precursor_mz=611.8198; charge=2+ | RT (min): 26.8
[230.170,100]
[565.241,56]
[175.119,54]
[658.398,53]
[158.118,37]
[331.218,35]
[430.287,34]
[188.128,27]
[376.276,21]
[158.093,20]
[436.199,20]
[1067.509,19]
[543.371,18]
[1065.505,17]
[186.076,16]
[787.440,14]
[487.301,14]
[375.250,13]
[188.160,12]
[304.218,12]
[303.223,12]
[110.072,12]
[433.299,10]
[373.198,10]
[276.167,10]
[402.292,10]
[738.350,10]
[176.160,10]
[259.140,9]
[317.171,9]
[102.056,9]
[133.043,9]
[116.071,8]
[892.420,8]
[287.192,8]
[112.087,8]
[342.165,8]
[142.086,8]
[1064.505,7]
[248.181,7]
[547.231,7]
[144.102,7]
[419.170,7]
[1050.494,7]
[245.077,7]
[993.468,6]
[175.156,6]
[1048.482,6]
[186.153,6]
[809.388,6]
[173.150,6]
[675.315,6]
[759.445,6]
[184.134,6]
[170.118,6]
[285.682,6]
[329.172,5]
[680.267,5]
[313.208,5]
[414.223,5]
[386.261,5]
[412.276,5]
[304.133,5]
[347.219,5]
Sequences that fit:
1. (tmt)-TVIDEC(cam)TR - high, 99%
Mods: a TMT 6/10/11-plex tag on the N-terminus and carbamidomethylation on C6
Molecular formula: C47[13C]4H88N13[15N]O18S
Calculated mass: 1221.6226 Da
Error: +2.0 ppm
Bond coverage: 7 of 7
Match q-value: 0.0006
From protein: Zinc finger and BTB domain-containing protein 20 (Zbtb20, Q8K0L9)
Taxon: Mus musculus
Neutral mass: 1221.625 Da
Fragment annotation:
y1	175.119
y2	276.167
y3	436.199
y4	565.241
y5	680.267
y7	892.420
b1	331.218
b2	430.287
b3	543.371
b4	658.398
b5	787.440
y1-NH3	158.093
y2-NH3	259.140
y3-NH3	419.170
y4-H2O	547.231
b2-H2O	412.276
a1	303.223
a2	402.292
a5	759.445
int DE	245.077
E immonium	102.056
R-NH3 immonium	112.087
C(cam) immonium	133.043
tag ion	230.170

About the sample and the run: The biological source of the sample is Mus musculus. Sample conditions: strain: C57BL/6 background; material: tibialis anterior muscle; health: mixed: healthy and Duchenne muscular dystrophy models; time: 16 weeks of age; multiplexed genotypes: wild type, mdx, mdx52 (3 mice each); fraction: IEF fraction 38. The proteins underwent trypsin digestion. Which instrument and fragmentation? Q Exactive and HCD.